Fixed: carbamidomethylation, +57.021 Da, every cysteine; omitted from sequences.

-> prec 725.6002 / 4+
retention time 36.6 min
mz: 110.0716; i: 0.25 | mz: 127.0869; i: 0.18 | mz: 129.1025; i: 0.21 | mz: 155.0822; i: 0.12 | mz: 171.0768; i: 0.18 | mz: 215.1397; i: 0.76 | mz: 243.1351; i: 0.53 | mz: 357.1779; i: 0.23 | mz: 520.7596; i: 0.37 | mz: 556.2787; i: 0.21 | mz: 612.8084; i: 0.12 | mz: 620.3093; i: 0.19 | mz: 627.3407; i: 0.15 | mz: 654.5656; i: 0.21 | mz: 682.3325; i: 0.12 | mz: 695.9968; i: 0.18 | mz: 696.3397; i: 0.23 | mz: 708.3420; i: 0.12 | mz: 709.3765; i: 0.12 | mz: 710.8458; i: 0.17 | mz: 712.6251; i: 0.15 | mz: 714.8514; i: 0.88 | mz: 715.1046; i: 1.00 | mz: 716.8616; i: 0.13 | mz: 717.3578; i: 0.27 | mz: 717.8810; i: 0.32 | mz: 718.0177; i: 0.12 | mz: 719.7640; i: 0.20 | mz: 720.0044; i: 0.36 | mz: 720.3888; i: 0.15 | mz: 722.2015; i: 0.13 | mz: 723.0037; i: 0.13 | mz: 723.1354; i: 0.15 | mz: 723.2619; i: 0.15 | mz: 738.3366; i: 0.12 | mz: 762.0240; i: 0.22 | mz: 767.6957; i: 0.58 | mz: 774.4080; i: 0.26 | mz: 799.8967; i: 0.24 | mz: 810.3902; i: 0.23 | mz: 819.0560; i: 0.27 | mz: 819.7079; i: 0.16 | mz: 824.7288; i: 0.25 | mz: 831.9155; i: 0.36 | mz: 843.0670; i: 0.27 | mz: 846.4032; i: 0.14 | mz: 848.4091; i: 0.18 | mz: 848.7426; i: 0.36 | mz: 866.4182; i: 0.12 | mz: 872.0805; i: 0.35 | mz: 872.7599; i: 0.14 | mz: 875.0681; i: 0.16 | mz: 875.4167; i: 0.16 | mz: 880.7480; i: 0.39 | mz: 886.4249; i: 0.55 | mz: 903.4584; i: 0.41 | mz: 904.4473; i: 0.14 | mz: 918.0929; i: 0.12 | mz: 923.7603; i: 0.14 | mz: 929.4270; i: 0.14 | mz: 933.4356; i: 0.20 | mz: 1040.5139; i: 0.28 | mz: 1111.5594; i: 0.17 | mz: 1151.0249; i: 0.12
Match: LENAK[Carbamyl]QSAERNSSMAGAAHEELQQTR
Confidence: 0.40
Precursor neutral mass: 2898.372 Da
Peaks accounted for:
mz: 110.0716; i: 0.25; ann: imm H | mz: 127.0869; i: 0.18; ann: ? | mz: 129.1025; i: 0.21; ann: ? | mz: 155.0822; i: 0.12; ann: ? | mz: 171.0768; i: 0.18; ann: ? | mz: 215.1397; i: 0.76; ann: a2 | mz: 243.1351; i: 0.53; ann: b2 | mz: 357.1779; i: 0.23; ann: b3 | mz: 520.7596; i: 0.37; ann: y8^2 | mz: 556.2787; i: 0.21; ann: y9^2 | mz: 612.8084; i: 0.12; ann: ? | mz: 620.3093; i: 0.19; ann: y11^2 | mz: 627.3407; i: 0.15; ann: ? | mz: 654.5656; i: 0.21; ann: ? | mz: 682.3325; i: 0.12; ann: ? | mz: 695.9968; i: 0.18; ann: y19^3 | mz: 696.3397; i: 0.23; ann: ? | mz: 708.3420; i: 0.12; ann: ? | mz: 709.3765; i: 0.12; ann: ? | mz: 710.8458; i: 0.17; ann: ? | mz: 712.6251; i: 0.15; ann: ? | mz: 714.8514; i: 0.88; ann: ? | mz: 715.1046; i: 1.00; ann: ? | mz: 716.8616; i: 0.13; ann: ? | mz: 717.3578; i: 0.27; ann: ? | mz: 717.8810; i: 0.32; ann: ? | mz: 718.0177; i: 0.12; ann: ? | mz: 719.7640; i: 0.20; ann: ? | mz: 720.0044; i: 0.36; ann: ? | mz: 720.3888; i: 0.15; ann: ? | mz: 722.2015; i: 0.13; ann: ? | mz: 723.0037; i: 0.13; ann: ? | mz: 723.1354; i: 0.15; ann: ? | mz: 723.2619; i: 0.15; ann: ? | mz: 738.3366; i: 0.12; ann: ? | mz: 762.0240; i: 0.22; ann: ? | mz: 767.6957; i: 0.58; ann: y21^3 | mz: 774.4080; i: 0.26; ann: y6 | mz: 799.8967; i: 0.24; ann: ? | mz: 810.3902; i: 0.23; ann: ? | mz: 819.0560; i: 0.27; ann: ? | mz: 819.7079; i: 0.16; ann: ? | mz: 824.7288; i: 0.25; ann: y22^3 | mz: 831.9155; i: 0.36; ann: ? | mz: 843.0670; i: 0.27; ann: ? | mz: 846.4032; i: 0.14; ann: ? | mz: 848.4091; i: 0.18; ann: y23^3 | mz: 848.7426; i: 0.36; ann: y23^3 iso1 | mz: 866.4182; i: 0.12; ann: ? | mz: 872.0805; i: 0.35; ann: ? | mz: 872.7599; i: 0.14; ann: ? | mz: 875.0681; i: 0.16; ann: ? | mz: 875.4167; i: 0.16; ann: b24^3 | mz: 880.7480; i: 0.39; ann: ? | mz: 886.4249; i: 0.55; ann: y24^3 | mz: 903.4584; i: 0.41; ann: y7 | mz: 904.4473; i: 0.14; ann: ? | mz: 918.0929; i: 0.12; ann: ? | mz: 923.7603; i: 0.14; ann: ? | mz: 929.4270; i: 0.14; ann: y25^3 | mz: 933.4356; i: 0.20; ann: ? | mz: 1040.5139; i: 0.28; ann: y8 | mz: 1111.5594; i: 0.17; ann: y9 | mz: 1151.0249; i: 0.12; ann: y21^2

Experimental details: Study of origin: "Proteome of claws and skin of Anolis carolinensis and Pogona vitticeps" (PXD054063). Species listed for the study: Anolis carolinensis and Pogona vitticeps. Sample conditions: material: back skin. Enzyme used for proteolysis: trypsin. Fragmentation: HCD; instrument: Orbitrap Exploris 480.